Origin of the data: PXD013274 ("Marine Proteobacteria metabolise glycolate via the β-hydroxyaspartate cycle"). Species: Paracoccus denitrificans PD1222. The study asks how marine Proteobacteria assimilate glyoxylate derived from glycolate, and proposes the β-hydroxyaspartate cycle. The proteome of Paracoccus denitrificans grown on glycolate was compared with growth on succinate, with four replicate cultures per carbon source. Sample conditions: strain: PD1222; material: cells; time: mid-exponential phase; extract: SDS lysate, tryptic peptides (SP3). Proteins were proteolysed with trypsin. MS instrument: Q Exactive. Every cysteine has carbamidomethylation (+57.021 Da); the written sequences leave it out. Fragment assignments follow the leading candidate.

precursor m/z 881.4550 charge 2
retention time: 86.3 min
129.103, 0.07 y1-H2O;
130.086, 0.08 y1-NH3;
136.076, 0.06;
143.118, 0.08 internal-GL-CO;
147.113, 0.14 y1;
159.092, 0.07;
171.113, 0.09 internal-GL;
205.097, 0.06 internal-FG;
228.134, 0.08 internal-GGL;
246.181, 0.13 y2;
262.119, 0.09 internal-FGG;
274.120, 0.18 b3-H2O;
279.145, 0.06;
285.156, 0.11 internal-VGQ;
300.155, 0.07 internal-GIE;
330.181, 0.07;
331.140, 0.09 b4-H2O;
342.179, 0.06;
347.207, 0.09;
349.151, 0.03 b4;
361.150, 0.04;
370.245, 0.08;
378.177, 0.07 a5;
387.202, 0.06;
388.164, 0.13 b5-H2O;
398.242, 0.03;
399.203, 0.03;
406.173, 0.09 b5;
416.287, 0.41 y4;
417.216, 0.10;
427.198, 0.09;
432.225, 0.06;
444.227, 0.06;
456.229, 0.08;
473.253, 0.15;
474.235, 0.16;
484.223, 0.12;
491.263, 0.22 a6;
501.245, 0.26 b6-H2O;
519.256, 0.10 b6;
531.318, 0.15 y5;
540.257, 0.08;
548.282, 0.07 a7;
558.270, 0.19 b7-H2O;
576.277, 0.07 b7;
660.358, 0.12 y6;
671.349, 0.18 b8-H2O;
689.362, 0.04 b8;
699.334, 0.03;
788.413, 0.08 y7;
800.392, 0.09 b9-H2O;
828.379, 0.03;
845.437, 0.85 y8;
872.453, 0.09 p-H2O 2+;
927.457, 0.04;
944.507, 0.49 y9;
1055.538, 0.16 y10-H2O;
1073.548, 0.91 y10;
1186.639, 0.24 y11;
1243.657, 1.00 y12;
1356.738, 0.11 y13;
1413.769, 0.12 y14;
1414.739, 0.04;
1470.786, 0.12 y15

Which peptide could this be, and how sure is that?
  GSFGGLGIEVGQEDGLVK (confidence 99%)

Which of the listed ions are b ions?
b4, b5, b6, b7 and b8.

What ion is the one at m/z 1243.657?
For m/z 1243.657, the assignment is y12: the last 12 residues (GIEVGQEDGLVK), charge 1+.

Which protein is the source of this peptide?
Carboxyl-terminal protease (Pden_2508, A1B501), residues 97 to 114.

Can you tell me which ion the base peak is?
m/z 1243.657 corresponds to y12, i.e. the last 12 residues (GIEVGQEDGLVK), charge 1+.